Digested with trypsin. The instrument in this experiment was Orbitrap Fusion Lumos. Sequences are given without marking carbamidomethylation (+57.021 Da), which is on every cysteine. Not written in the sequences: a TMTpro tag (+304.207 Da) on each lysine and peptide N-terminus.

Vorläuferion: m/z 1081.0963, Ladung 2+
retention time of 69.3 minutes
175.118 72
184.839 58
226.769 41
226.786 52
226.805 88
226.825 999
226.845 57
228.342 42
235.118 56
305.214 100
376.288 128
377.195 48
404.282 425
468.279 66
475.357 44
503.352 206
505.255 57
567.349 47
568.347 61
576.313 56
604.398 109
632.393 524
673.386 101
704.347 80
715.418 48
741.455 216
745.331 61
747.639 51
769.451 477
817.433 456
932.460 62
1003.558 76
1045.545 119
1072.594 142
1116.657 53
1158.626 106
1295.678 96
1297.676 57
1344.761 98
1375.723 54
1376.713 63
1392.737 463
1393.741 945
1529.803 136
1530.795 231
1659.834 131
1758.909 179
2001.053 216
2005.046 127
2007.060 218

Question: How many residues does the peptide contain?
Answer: 16 residues.

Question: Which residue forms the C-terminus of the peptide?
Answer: Arginine, written R.

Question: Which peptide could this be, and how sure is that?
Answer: VVEHPHILDIAQQAMR
Estimated probability: 99%

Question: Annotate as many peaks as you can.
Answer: y1 at 175.118 | y3 at 377.195 | y4 at 505.255 | y6 at 704.347 | y7 at 817.433 | y8 at 932.460 | y9 at 1045.545 | y10 at 1158.626 | y11 at 1295.678 | y12 at 1392.737 | y13 at 1529.803 | b1 at 404.282 | b2 at 503.352 | b3 at 632.393 | b4 at 769.451 | b6 at 1003.558 | b7 at 1116.657 | b9 at 1344.761 | y12-NH3 at 1375.723 | a1 at 376.288 | a2 at 475.357 | a3 at 604.398 | a4 at 741.455 | prec-NH3^2 at 1072.594 | internal HP at 235.118 | internal PHILD at 576.313 | whole tag at 305.214 | y13 iso1 at 1530.795

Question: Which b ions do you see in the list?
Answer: b1, b2, b3, b4, b6, b7 and b9.

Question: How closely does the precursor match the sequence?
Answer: Against the calculated m/z of 1081.0972, the error is -0.8 ppm.